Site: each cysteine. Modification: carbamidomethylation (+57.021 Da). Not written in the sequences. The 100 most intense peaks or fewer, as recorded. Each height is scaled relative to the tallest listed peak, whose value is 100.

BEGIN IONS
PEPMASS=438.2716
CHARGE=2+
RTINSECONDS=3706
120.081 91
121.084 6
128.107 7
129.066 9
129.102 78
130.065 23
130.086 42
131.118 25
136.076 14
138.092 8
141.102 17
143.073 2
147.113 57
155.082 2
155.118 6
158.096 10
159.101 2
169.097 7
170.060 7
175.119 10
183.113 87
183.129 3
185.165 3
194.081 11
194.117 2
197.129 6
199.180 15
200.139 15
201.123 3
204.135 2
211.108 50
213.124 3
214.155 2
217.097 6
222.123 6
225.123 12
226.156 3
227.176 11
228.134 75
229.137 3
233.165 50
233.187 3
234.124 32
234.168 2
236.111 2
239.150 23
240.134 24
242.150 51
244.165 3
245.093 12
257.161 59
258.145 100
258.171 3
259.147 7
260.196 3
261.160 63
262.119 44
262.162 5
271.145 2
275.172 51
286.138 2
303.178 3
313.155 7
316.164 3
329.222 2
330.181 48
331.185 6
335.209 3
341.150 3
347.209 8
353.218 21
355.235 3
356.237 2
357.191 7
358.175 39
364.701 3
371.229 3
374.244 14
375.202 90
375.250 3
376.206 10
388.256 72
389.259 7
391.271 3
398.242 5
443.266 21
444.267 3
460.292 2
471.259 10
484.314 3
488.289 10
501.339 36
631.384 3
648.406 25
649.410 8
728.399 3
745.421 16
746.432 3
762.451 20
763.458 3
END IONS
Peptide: LNFLLQK (confidence 99%)
Mods: none | Formula: C42H70N10O10 | Intensity explained: 72% | Bonds covered: 6 of 6 | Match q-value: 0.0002 | Source protein: RNA-binding protein KhpB N-terminal domain-containing protein (TDE_2682, Q73J93) | Protein's organism: Treponema denticola
Peaks accounted for:
| m/z | ion |
|---|---|
| 120.081 | F immonium |
| 121.084 | F immonium isotope |
| 129.102 | y1-H2O+ |
| 130.086 | y1-NH3+ |
| 147.113 | y1+ |
| 199.180 | internal LL-CO |
| 200.139 | a2+ |
| 211.108 | b2-NH3+ |
| 214.155 | internal LQ-CO |
| 227.176 | internal LL |
| 228.134 | b2+ |
| 229.137 | b2+ isotope |
| 233.165 | internal FL-CO |
| 234.124 | internal NF-CO |
| 234.168 | internal FL-CO isotope |
| 242.150 | internal LQ |
| 257.161 | y2-H2O+ |
| 258.145 | y2-NH3+ |
| 259.147 | y2-NH3+ isotope |
| 261.160 | internal FL |
| 262.119 | internal NF |
| 262.162 | internal FL isotope |
| 275.172 | y2+ |
| 347.209 | a3+ |
| 355.235 | internal LLQ |
| 357.191 | b3-H2O+ |
| 358.175 | b3-NH3+ |
| 371.229 | y3-NH3+ |
| 374.244 | internal FLL |
| 375.202 | b3+ |
| 375.250 | internal FLL isotope |
| 376.206 | b3+ isotope |
| 388.256 | y3+ |
| 389.259 | y3+ isotope |
| 460.292 | a4+ |
| 471.259 | b4-NH3+ |
| 484.314 | y4-NH3+ |
| 488.289 | b4+ |
| 501.339 | y4+ |
| 631.384 | y5-NH3+ |
| 648.406 | y5+ |
| 649.410 | y5+ isotope |
| 745.421 | y6-NH3+ |
| 762.451 | y6+ |
| 763.458 | y6+ isotope |

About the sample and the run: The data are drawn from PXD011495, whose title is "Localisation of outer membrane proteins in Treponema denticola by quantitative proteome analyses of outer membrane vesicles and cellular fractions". Taxon: Treponema denticola ATCC 35405. Experimental condition: strain: ATCC 35405. Proteolysis was carried out with trypsin. Tandem mass spectra were obtained on Q Exactive.